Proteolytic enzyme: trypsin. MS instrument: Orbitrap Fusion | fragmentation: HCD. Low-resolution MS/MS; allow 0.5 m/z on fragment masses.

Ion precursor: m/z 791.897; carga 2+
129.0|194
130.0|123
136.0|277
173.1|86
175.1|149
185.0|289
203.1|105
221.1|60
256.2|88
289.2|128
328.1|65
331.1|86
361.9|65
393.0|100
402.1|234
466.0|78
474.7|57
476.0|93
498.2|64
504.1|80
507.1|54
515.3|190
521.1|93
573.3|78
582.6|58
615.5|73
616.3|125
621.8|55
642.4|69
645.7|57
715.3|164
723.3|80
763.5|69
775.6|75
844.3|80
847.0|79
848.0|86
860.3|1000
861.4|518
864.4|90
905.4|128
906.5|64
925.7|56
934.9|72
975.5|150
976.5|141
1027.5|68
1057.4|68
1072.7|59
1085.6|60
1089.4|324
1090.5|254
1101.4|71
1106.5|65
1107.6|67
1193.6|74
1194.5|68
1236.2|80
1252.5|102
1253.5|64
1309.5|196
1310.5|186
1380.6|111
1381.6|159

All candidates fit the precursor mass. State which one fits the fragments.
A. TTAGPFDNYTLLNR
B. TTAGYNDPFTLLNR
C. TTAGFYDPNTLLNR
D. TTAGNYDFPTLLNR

B: TTAGYNDPFTLLNR.

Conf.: 0.99
Matched peaks: 289.2 y2, 402.1 y3, 515.3 y4, 616.3 y5, 763.5 y6, 860.3 y7, 975.5 y8, 1089.4 y9, 1252.5 y10, 1309.5 y11, 1380.6 y12, 203.1 b2, 331.1 b4, 723.3 b7, 498.2 y4-NH3, 185.0 b2-H2O, 256.2 b3-H2O, 476.0 b5-H2O, 175.1 y1 or a2, 136.0 imm. Y, 861.4 y7 isotope, 1090.5 y9 isotope, 1253.5 y10 isotope, 1310.5 y11 isotope